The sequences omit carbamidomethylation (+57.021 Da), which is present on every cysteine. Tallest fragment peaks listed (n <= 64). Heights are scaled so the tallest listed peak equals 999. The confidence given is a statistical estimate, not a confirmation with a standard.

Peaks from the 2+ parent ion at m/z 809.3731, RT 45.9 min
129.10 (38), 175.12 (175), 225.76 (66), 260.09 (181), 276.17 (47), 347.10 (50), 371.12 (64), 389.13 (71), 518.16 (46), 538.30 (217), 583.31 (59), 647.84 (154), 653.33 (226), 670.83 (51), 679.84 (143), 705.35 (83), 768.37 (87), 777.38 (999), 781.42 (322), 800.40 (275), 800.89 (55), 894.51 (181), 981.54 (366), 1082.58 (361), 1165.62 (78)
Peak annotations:
  777.38 p-CH4SO(2+)
  981.54 y8
  1082.58 y9
  781.42 y6
  653.33 y5
  538.30 y4
  260.09 b3
  894.51 y7
  175.12 y1
  647.84 y11-CH4SO(2+)
  679.84 y11(2+)
  389.13 b4
  371.12 b4-H2O
  670.83 y11-H2O(2+)
  276.17 y2
  518.16 b5-H2O
Sequences that fit:
#1 SGDEM[+15.9949]TSLKDYVTR (99%)
Modifications: oxidation on M5 | Formula: C66H108N18O27S | Monoisotopic mass: 1616.7352 Da | Mass error: -2.2 ppm | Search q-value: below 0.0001 | Measured neutral mass: 1616.732 Da | Order taken from the database: S1-D3, Y11-V12

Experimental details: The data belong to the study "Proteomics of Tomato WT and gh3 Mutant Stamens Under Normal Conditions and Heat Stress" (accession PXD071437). In terms of species, the sample is from Solanum lycopersicum. Experimental condition: strain: Micro-Tom; material: stamens from 10 mm floral buds. The protein sample was treated with trypsin for digestion. These spectra were measured on Q Exactive.